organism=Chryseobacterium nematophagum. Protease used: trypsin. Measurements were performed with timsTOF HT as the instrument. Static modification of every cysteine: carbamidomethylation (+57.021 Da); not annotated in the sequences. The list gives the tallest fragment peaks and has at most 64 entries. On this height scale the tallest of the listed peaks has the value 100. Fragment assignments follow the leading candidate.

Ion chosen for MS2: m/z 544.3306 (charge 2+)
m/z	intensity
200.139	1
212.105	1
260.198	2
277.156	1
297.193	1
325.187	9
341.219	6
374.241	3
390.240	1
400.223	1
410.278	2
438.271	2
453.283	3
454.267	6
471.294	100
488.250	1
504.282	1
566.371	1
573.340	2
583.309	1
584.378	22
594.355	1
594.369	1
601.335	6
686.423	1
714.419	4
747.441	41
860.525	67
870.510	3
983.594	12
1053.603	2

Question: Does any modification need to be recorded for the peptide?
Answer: Modifications to report: none.

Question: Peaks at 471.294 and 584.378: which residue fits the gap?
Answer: The gap is 113.084, which matches leucine or isoleucine (L/I), residue mass 113.084.

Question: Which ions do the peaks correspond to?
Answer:
mz,ion
200.139,a2
212.105,internal PN
260.198,y2
277.156,internal LY
325.187,internal IPN
341.219,b3
374.241,y3
390.240,internal ILY
438.271,internal IPNI
453.283,y4-18
454.267,y4-17
471.294,y4
488.250,internal YIPN
504.282,b4
584.378,y5
686.423,a6
714.419,b6
747.441,y6
860.525,y7

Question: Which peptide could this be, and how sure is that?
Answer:
1. NILYIPNIK | high, 99%